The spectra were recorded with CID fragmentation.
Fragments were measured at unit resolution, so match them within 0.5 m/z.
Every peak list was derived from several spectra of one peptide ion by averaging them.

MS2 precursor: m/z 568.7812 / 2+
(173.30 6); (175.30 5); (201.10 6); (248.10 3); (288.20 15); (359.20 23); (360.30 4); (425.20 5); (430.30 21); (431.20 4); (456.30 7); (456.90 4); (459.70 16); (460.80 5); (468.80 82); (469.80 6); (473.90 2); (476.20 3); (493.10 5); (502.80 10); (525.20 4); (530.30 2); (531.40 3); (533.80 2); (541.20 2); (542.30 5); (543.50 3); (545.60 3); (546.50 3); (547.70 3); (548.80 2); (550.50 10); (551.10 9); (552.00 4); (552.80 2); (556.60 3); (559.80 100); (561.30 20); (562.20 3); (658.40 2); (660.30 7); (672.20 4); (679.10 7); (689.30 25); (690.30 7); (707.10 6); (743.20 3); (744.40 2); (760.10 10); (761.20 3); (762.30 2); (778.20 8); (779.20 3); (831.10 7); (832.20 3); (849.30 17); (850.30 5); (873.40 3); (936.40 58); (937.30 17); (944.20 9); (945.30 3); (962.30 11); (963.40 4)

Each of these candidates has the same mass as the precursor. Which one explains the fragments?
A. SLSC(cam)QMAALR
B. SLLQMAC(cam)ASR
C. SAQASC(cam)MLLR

Choice A, SLSC(cam)QMAALR. Matched b and y ion counts: 15 for A, 7 for B and 7 for C.

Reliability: near certain, 99%
Assigned peaks: b(2) = 201.10, y(2) or b(3) = 288.20, y(3) = 359.20, y(3) isotope = 360.30, y(4) = 430.30, y(4) isotope = 431.20, y(8)-H2O++ = 459.70, y(8)++ = 468.80, p-H2O++ = 559.80, y(5) = 561.30, y(5) isotope = 562.20, y(6) = 689.30, b(6) = 707.10, b(7)-H2O = 760.10, b(7) = 778.20, b(7) isotope = 779.20, y(7) or b(8) = 849.30, y(8) = 936.40, y(8) isotope = 937.30, b(9)-H2O = 944.20, b(9) = 962.30, b(9) isotope = 963.40